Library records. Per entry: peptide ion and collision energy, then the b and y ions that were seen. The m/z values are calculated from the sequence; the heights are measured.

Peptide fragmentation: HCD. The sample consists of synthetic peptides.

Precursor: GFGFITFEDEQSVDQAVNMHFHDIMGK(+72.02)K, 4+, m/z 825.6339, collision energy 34
mz: 147.113 rel: 23 annotation: y1
mz: 205.097 rel: 69 annotation: b2
mz: 262.119 rel: 92 annotation: b3
mz: 347.229 rel: 25 annotation: y2
mz: 404.250 rel: 60 annotation: y3
mz: 409.187 rel: 43 annotation: b4
mz: 522.271 rel: 16 annotation: b5
mz: 535.291 rel: 46 annotation: y4
mz: 592.798 rel: 15 annotation: y9²⁺
mz: 623.319 rel: 14 annotation: b6
mz: 648.375 rel: 32 annotation: y5
mz: 658.318 rel: 11 annotation: y10²⁺
mz: 715.339 rel: 37 annotation: y11²⁺
mz: 763.402 rel: 31 annotation: y6
mz: 764.874 rel: 44 annotation: y12²⁺
mz: 770.387 rel: 7 annotation: b7
mz: 800.392 rel: 53 annotation: y13²⁺
mz: 846.378 rel: 9 annotation: b22³⁺
mz: 864.421 rel: 29 annotation: y14²⁺
mz: 900.461 rel: 57 annotation: y7
mz: 921.935 rel: 100 annotation: y15²⁺
mz: 971.469 rel: 39 annotation: y16²⁺
mz: 1014.457 rel: 6 annotation: b9
mz: 1014.985 rel: 61 annotation: y17²⁺
mz: 1047.529 rel: 52 annotation: y8
mz: 1079.014 rel: 11 annotation: y18²⁺
mz: 1143.536 rel: 9 annotation: y19²⁺
mz: 1184.588 rel: 51 annotation: y9
mz: 1201.049 rel: 11 annotation: y20²⁺
mz: 1265.570 rel: 13 annotation: y21²⁺
mz: 1315.629 rel: 19 annotation: y10
mz: 1429.672 rel: 42 annotation: y11
mz: 1528.740 rel: 18 annotation: y12
mz: 1599.777 rel: 7 annotation: y13
mz: 1842.863 rel: 5 annotation: y15

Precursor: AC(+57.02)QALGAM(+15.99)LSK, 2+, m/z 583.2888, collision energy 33
mz: 147.113 rel: 36 annotation: y1
mz: 234.145 rel: 25 annotation: y2
mz: 347.229 rel: 19 annotation: y3
mz: 494.264 rel: 20 annotation: y4
mz: 565.301 rel: 28 annotation: y5
mz: 622.323 rel: 100 annotation: y6
mz: 735.407 rel: 71 annotation: y7
mz: 806.444 rel: 76 annotation: y8
mz: 934.503 rel: 37 annotation: y9

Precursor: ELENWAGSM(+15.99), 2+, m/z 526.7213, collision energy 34
mz: 166.053 rel: 100 annotation: y1
mz: 243.134 rel: 22 annotation: b2
mz: 253.085 rel: 50 annotation: y2
mz: 310.107 rel: 26 annotation: y3
mz: 381.144 rel: 18 annotation: y4
mz: 567.223 rel: 5 annotation: y5